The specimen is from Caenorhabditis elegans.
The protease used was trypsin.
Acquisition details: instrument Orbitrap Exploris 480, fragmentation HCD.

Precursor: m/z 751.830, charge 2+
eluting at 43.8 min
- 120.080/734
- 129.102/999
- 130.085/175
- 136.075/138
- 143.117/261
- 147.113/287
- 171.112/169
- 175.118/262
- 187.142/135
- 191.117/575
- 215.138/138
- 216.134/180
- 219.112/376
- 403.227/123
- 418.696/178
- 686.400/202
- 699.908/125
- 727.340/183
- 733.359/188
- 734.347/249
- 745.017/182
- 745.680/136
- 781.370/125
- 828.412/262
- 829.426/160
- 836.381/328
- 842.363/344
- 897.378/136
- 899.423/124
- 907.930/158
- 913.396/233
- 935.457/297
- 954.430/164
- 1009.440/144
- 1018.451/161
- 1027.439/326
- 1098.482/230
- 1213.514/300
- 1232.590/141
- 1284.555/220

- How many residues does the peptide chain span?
  Length: 13 residues.

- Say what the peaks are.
  y1 +R (175.118), y5 (727.340), y6 +D (842.363), y7 +A (913.396), y8 +N (1027.439), y9 +A (1098.482), y10 +D (1213.514), y11 +A (1284.555), b2 +AF (219.112), y8-H2O (1009.440), a2 (191.117), imm. F (120.080)

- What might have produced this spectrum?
  AFADANADFFEER (almost certain, 99%)

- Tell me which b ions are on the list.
  b2.